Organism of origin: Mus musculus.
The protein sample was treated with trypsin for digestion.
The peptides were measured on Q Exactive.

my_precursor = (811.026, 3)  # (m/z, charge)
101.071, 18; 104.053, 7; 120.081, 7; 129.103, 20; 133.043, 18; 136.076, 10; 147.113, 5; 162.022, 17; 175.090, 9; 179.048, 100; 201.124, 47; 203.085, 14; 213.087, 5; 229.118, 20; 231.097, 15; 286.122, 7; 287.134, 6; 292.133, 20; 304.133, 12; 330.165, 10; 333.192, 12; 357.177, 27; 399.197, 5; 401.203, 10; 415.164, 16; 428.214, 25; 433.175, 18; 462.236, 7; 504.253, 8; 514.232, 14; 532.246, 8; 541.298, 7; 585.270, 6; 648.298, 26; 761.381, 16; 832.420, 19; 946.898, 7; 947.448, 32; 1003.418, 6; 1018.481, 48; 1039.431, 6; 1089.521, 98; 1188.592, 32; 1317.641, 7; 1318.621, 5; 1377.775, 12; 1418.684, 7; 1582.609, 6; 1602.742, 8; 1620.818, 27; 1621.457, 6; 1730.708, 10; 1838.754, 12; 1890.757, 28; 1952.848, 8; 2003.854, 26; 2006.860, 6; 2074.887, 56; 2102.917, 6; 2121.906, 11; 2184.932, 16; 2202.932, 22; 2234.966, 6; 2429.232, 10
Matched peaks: y1 at 179.048, y17 at 2074.887, a2 at 201.124, y15 at 1890.757, b3 at 357.177, y16 at 2003.854, b4 at 428.214, y18 at 2202.932, b2 at 229.118, y2 at 292.133, y7-H2O at 832.420, immonium Q at 101.071, immonium C(cam) at 133.043, y18-H2O at 2184.932, b15 at 1838.754, b18-H2O at 2121.906, int ELS at 330.165, b5 at 541.298, immonium M at 104.053
Peptide candidates: {"DLQALC[+57.0215]C[+57.0215]REGC[+57.0215]SMKELSTLC[+57.0215]": "90%"}
Modifications: carbamidomethylation on C6, carbamidomethylation on C7, carbamidomethylation on C11 and carbamidomethylation on C20
Theoretical neutral mass: 2430.0470 Da
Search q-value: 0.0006
Source protein: Insulin-like peptide INSL5 (Insl5, Q9WUG6)
Protein positions: 116-135
Order not fixed by the main ion series: D1-L2, C6-E15, L16-T18